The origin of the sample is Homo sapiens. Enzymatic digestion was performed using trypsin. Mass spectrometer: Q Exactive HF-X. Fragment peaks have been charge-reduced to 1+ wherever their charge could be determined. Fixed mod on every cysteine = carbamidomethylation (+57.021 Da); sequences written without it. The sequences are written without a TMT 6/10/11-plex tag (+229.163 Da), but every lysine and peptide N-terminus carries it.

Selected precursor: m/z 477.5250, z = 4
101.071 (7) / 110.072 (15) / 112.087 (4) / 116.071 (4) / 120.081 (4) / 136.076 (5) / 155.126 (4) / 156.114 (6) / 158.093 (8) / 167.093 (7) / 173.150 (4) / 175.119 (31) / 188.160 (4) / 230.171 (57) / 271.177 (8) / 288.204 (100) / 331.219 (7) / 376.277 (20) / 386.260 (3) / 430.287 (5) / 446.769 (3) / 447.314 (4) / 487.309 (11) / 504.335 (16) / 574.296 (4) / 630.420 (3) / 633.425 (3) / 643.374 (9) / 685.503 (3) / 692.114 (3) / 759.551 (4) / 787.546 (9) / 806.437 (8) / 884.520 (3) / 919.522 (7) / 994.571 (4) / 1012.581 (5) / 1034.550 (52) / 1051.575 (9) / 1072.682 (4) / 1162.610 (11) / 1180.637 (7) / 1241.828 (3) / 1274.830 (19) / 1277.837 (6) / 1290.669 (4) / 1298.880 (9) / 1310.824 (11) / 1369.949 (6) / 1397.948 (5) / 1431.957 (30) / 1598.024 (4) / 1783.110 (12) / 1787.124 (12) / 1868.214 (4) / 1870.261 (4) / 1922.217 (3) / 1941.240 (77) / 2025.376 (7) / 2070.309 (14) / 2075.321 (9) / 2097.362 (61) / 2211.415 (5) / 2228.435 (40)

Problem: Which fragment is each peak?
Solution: 376.28: y1 +K; 504.34: y2 +Q; 643.37: b3 +RQE; 806.44: b4 +Y; 919.52: b5 +L; 1034.55: b6 +D; 1162.61: b7 +Q; 1290.67: b8 +Q; 487.31: y2-NH3; 101.07: immonium Q; 112.09: immonium R-NH3; 136.08: immonium Y; 230.17: intact tag

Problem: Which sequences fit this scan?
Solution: RQEYLDQQLQK
ID confidence: 0.99

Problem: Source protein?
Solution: Kinesin-like protein KIF13B (KIF13B, Q9NQT8), residues 1102 to 1112.

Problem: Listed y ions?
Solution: y1 and y2.